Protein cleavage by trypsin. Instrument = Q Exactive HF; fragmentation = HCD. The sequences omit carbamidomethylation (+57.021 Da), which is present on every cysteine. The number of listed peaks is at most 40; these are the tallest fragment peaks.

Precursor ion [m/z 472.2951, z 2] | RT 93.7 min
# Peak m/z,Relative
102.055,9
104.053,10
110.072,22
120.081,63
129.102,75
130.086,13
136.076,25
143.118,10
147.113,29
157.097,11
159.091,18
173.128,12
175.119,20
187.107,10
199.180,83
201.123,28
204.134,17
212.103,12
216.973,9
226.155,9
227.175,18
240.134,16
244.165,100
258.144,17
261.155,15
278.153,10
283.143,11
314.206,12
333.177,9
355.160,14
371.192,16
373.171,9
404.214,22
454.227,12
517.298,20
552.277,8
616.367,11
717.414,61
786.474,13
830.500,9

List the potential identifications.
IISIIAEGK, 99%

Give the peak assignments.
imm(E): 102.055
y1-18: 129.102
y1-17: 130.086
y1: 147.113
y2-17: 187.107
a2: 199.180
y2: 204.134
b2: 227.175
b3: 314.206
y3: 333.177
internal-IAEG: 371.192
y4: 404.214
y5: 517.298
y7: 717.414
y8: 830.500